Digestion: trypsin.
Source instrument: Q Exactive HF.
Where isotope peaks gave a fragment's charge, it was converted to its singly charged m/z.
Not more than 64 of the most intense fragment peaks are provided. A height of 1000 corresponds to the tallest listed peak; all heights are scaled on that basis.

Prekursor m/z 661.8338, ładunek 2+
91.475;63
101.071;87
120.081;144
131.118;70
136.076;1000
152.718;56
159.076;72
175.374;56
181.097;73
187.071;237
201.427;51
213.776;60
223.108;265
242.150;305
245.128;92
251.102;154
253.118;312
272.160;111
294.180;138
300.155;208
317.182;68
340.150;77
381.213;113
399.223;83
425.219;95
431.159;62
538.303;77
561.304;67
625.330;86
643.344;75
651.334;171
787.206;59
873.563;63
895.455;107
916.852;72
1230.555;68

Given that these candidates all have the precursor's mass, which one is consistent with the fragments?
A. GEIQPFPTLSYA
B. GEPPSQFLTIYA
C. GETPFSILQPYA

The answer is A.

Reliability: 0.99
Fragment matches: Imm-Q = 101.071; Imm-F = 120.081; Imm-Y = 136.076; a2 = 159.076; b2 = 187.071; internal SY-CO = 223.108; internal IQ = 242.150; internal PF = 245.128; internal SY = 251.102; y2 = 253.118; a3 = 272.160; b3 = 300.155; y3 = 340.150; internal PTLS = 399.223; internal PFPTLS = 643.344; y6 = 651.334; y8 = 895.455